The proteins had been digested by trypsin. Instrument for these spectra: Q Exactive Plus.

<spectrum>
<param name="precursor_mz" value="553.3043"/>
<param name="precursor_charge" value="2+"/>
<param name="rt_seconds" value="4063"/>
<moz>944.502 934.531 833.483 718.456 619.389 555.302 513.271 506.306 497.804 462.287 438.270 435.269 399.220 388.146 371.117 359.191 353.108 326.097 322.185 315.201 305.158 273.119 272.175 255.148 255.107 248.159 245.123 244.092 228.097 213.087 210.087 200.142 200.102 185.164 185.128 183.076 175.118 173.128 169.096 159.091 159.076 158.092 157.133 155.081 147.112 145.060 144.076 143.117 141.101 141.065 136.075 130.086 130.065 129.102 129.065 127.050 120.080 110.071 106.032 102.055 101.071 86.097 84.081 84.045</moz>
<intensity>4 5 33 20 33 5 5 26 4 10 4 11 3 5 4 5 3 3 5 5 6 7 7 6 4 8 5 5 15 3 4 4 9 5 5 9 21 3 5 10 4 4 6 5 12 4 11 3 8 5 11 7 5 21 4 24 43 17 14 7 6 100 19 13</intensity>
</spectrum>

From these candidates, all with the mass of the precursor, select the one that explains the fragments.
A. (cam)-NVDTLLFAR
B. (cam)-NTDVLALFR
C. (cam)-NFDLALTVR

The answer is (cam)-NTDVLALFR, option B. Number of matched b and y ions: 4 for A, 10 for B and 2 for C.

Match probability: 90%
Fragment annotation: 86.10 = immonium L/I, 120.08 = immonium F, 144.08 = a1, 157.13 = int(LA-CO), 158.09 = y1-NH3, 175.12 = y1, 185.13 = int(LA), 245.12 = a2, 255.11 = b2-H2O, 273.12 = b2, 305.16 = y2-NH3, 322.19 = y2, 371.12 = b3-NH3, 388.15 = b3, 399.22 = int(DVLA), 435.27 = y3, 506.31 = y4, 619.39 = y5, 718.46 = y6, 833.48 = y7, 934.53 = y8